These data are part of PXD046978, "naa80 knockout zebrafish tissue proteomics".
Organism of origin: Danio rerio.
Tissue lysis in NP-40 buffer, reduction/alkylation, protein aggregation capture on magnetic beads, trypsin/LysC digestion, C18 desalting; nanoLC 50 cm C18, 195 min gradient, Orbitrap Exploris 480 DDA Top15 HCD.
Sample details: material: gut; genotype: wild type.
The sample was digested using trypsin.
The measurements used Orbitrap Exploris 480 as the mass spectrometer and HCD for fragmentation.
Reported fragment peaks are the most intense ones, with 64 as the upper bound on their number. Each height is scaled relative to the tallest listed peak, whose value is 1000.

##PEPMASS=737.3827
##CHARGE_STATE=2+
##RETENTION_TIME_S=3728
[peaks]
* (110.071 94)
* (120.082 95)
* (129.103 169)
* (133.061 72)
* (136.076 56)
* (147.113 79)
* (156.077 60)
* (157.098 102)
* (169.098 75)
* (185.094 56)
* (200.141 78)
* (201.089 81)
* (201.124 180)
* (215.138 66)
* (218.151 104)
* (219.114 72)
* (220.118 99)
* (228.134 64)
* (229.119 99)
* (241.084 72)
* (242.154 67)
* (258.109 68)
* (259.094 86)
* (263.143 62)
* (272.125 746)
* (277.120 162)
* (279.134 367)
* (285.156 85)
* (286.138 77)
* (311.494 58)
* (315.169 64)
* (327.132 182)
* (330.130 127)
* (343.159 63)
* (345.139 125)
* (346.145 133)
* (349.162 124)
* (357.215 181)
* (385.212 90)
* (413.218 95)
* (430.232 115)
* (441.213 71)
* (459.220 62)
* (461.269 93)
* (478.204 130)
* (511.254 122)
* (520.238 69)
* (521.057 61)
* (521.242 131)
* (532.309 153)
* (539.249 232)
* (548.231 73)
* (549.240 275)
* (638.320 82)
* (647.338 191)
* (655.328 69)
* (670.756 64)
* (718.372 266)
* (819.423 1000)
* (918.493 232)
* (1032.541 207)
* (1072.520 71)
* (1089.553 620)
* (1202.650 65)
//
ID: VGDLGNVTADASGVAK, 0.99
Elemental formula: C61H104N18O24
Theoretical neutral mass: 1472.7471 Da
Matched intensity: 60%
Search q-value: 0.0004
From protein: Superoxide dismutase [Cu-Zn] (sod1, O73872)
Location: 82-97
Taxon: Danio rerio
Observed mass: 1472.751 Da
Fragment assignments: 129.103 a2, 147.113 y1, 157.098 b2, 200.141 y2-H2O, 201.124 y2-NH3, 218.151 y2, 228.134 internal GVA, 229.119 internal DL, 258.109 internal ADA, 272.125 b3, 285.156 internal LGN, 286.138 internal GDL, 315.169 internal NVT, 345.139 internal ADAS, 357.215 y4-NH3, 385.212 b4, 461.269 y5, 532.309 y6, 539.249 b6-NH3, 638.320 b7-NH3, 647.338 y7, 718.372 y8, 819.423 y9, 918.493 y10, 1032.541 y11, 1072.520 y12-NH3, 1089.553 y12, 1202.650 y13